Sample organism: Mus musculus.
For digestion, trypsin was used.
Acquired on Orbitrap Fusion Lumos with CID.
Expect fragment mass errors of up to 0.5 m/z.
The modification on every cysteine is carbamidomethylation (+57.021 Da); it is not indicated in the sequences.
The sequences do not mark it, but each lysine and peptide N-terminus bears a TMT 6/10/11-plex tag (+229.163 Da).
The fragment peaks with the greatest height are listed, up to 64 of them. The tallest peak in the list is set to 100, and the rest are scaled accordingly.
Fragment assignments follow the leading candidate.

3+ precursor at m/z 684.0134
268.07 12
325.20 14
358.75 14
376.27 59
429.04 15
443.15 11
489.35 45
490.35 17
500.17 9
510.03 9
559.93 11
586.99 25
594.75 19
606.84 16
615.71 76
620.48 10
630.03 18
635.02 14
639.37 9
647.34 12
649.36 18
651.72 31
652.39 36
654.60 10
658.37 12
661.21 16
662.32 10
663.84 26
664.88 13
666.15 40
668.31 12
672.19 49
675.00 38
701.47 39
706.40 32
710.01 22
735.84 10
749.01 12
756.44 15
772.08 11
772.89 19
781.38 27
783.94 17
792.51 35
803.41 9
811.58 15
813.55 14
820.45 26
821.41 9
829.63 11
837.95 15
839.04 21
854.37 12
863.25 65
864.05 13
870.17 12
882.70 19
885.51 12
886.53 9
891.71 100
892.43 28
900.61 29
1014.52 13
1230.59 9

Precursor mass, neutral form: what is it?
The expression (m/z − 1.00728) × 3 evaluates to 2049.018 Da.

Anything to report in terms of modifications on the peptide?
No modification to report.

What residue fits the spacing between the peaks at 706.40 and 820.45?
The separation is 114.05, consistent with asparagine (N) at residue mass 114.04.

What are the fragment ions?
- 376.27: y_1
- 489.35: y_2
- 649.36: y_3
- 325.20: y_3^2+
- 706.40: y_4
- 820.45: y_5
- 882.70: y_13^2+
- 756.44: b_5
- 885.51: b_6
- 1014.52: b_7
- 1230.59: b_9
- 615.71: b_9^2+
- 701.47: b_11^2+
- 781.38: b_12^2+
- 837.95: b_13^2+
- 803.41: y_5-NH3
- 606.84: b_9-H2O^2+
- 663.84: b_10-H2O^2+
- 490.35: y_2 isotope
- 821.41: y_5 isotope

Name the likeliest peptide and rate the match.
GVNQQEEDTNGCLK
Estimated confidence: 99%

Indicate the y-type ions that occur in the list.
y1, y2, y3, y4, y5 and y13.

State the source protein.
Alpha-2-macroglobulin-P (A2m, Q6GQT1), residues 639 to 652.

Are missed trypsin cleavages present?
No.

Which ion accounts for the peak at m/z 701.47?
m/z 701.47 is assigned as b_11^2+, that is, the first 11 residues (GVNQQEEDTNG), charge 2+.